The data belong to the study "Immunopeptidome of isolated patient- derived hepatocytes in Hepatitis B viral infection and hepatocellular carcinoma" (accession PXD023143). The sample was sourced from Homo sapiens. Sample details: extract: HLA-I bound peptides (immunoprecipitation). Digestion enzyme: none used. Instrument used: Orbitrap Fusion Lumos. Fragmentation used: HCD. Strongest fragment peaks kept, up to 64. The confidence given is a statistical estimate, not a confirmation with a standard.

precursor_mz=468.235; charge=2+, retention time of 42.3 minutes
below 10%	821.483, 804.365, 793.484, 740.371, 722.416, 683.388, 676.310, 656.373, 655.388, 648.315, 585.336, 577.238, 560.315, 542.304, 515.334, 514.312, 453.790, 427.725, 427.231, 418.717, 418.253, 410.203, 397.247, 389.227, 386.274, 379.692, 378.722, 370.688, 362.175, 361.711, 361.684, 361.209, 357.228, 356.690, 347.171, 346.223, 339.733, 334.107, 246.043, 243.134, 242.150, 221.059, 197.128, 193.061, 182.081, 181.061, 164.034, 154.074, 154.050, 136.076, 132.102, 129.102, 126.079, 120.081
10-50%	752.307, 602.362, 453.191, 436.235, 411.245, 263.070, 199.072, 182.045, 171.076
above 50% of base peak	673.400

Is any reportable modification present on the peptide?
Yes, it has oxidation on M2.

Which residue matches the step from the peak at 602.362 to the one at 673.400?
The residue matching the gap of 71.038 is alanine (A), residue mass 71.037.

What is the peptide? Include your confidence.
DM(+15.99)ASRVQL
Probability: 99%
Competing matches: none in contention

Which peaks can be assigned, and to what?
132.102 (y1); 199.072 (b2-CH4SO); 242.150 (y2-H2O); 243.134 (y2-NH3); 263.070 (b2); 334.107 (b3); 436.235 (parent-CH4SO++); 515.334 (y4); 577.238 (b5); 585.336 (y5-NH3); 602.362 (y5); 648.315 (a6); 655.388 (y6-H2O); 656.373 (y6-NH3); 673.400 (y6); 676.310 (b6); 740.371 (b7-CH4SO); 804.365 (b7)

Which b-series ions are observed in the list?
b2, b3, b5, b6 and b7.